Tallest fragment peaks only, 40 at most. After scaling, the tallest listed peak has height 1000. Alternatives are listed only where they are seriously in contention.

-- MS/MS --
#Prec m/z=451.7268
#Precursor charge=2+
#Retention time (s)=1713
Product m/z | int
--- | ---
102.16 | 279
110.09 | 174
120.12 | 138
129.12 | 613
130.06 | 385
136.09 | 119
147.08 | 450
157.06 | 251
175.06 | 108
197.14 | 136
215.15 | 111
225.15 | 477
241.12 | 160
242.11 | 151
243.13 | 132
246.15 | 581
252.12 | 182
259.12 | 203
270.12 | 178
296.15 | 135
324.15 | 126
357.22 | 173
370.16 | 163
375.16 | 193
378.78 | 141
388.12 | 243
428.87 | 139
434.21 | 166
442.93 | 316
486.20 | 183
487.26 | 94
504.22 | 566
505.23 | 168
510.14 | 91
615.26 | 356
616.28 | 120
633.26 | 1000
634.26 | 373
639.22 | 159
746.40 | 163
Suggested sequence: (+27.99)-QLEEEVK
Confidence: 90%
Modified residues: formylation on the N-terminus
Calculated monoisotopic mass: 901.4393 Da
Matched intensity: 57%
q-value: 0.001
Precursor neutral mass: 901.439 Da
Order taken from the database: none
Assigned peaks: 147.08 [y1] | 246.15 [y2] | 375.16 [y3] | 504.22 [y4] | 633.26 [y5] | 746.40 [y6] | 157.06 [b1] | 270.12 [b2] | 357.22 [y3-18] | 486.20 [y4-18] | 252.12 [b2-18] | 510.14 [b4-18] | 639.22 [b5-18] | 129.12 [a1 or y1-18] | 442.93 [precursor-18^2] | 505.23 [y4 iso1] | 634.26 [y5 iso1]

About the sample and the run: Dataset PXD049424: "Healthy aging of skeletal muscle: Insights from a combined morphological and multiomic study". The sample originates from Homo sapiens. Recorded for this sample: material: skeletal muscle biopsy; clinical group: healthy (no neuromuscular disorder); extract: whole tissue protein lysate, tryptic digest. The proteins underwent trypsin digestion. Fragmentation was carried out by HCD, with Orbitrap Fusion Lumos as the instrument. The fragment scans are low resolution (about ±0.5 m/z).